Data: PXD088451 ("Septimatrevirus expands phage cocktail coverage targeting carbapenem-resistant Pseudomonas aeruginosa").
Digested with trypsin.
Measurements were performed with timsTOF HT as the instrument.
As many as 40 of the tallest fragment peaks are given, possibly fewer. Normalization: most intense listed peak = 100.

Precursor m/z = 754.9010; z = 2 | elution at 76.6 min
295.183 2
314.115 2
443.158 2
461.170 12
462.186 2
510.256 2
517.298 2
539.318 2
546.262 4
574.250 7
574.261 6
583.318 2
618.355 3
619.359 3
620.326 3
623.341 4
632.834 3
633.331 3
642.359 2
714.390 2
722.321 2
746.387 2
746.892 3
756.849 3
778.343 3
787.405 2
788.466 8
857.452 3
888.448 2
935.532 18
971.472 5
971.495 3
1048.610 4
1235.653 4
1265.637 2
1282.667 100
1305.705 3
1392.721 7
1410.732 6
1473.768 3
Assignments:
ion	m/z
y5	618.355
y7	788.466
y8	935.532
y9	1048.610
b4	461.170
b5	574.250
b7	778.343
y12-NH3	1392.721
b3-H2O	314.115
b4-H2O	443.158
a5	546.262
parent-NH3(2+)	746.387
parent-NH3(2+) isotope	746.892
Best hit: (fo)-ATMEIFGLTTQLR, 35%